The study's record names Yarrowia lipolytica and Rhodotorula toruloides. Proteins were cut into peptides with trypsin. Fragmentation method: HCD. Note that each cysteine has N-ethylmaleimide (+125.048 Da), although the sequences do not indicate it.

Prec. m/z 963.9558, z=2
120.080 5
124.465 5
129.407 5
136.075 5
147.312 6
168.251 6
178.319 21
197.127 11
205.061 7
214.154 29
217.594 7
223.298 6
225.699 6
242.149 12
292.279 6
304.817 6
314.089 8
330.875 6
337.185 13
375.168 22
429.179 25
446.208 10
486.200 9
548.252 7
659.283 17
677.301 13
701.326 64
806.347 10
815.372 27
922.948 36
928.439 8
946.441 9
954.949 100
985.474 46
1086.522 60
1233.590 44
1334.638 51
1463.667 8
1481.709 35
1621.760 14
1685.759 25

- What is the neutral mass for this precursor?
  1925.897 Da, found by subtracting 1.00728 from the m/z and multiplying the difference by 2.

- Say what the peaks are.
  375.168 (y2) | 701.326 (y5) | 815.372 (y6) | 985.474 (y8) | 1086.522 (y9) | 1233.590 (y10) | 1334.638 (y11) | 1481.709 (y12) | 1685.759 (y14) | 242.149 (b2) | 446.208 (b4) | 486.200 (y3-NH3) | 1621.760 (y14-CH4SO) | 429.179 (b4-NH3) | 677.301 (b6-NH3) | 214.154 (a2) | 954.949 (prec-H2O++) | 120.080 (immonium F)

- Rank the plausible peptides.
  1) QIGM[Oxidation]FTFTGLNPTQCK, probability 0.99

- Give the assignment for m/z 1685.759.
  Ion y14 is the peak at m/z 1685.759: the last 14 residues (GMFTFTGLNPTQCK), charge 1+.

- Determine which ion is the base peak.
  You are looking at prec-H2O++ at m/z 954.949, which corresponds to the whole peptide after loss of water.

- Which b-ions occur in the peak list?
  b2 and b4.